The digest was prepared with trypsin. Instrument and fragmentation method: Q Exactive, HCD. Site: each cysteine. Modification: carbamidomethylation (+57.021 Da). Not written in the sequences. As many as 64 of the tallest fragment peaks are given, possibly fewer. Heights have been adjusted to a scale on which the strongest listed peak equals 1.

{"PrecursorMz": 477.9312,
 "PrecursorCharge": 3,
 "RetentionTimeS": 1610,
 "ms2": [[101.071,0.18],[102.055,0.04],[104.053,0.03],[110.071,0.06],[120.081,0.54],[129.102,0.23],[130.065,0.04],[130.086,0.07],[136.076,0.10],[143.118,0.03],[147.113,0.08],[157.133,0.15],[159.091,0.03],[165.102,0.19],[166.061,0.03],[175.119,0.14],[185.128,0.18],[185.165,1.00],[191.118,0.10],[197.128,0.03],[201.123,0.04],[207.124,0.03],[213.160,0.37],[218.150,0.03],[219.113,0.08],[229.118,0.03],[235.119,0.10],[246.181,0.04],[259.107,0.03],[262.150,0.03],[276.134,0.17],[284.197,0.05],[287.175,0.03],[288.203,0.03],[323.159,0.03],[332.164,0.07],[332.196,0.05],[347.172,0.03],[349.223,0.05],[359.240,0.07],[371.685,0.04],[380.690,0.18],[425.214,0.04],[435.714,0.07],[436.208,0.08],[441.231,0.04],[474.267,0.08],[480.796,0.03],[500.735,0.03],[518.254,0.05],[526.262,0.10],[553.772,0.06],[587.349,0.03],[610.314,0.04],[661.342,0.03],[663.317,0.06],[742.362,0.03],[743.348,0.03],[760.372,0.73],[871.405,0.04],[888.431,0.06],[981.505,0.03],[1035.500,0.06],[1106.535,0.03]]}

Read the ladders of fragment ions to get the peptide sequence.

Precursor at m/z 477.9312 and 3+, hence neutral mass 1430.772 Da.

The y series goes from the C-terminus, and its starting value is water plus a proton (19.018):
y1 175.119: +156.101 = R
y2 262.150: +87.031 = S
y3 425.214: +163.064 = Y
y4 526.262: +101.048 = T
y5 663.317: +137.055 = H
y6 760.372: +97.055 = P
y7 888.431: +128.059 = Q
y8 1035.500: +147.069 = F
y9 1106.535: +71.035 = A
How far from the last y ion to MH+? 325.24 = a gap of unknown composition

What the steps support is (325.24 Da)AFQPHTYSR; they leave the rest open.

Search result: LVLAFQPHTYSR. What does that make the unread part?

325.24 Da is LVL, whose residues add up to 325.237.
The whole peptide comes to 1430.767 Da, against 1430.772 measured.

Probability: 99%
Marked peaks: immonium Q (101.071), immonium H (110.071), immonium F (120.081), immonium Y (136.076), LA-CO internal (157.133), y1 (175.119), LA internal (185.128), a2 (185.165), AF-CO internal (191.118), PH-CO internal (207.124), b2 (213.160), AF internal (219.113), PH internal (235.119), y2 (262.150), FQ internal (276.134), VLA internal (284.197), y5-H2O^2 (323.159), y5^2 (332.164), LAF internal (332.196), AFQ internal (347.172), y6-H2O^2 (371.685), y6^2 (380.690), y3 (425.214), y7-H2O^2 (435.714), y7-NH3^2 (436.208), y8^2 (518.254), y4 (526.262), y9^2 (553.772), y10^2 (610.314), y5 (663.317), y6-H2O (742.362), y6-NH3 (743.348), y6 (760.372), y7-NH3 (871.405), y7 (888.431), y8 (1035.500), y9 (1106.535)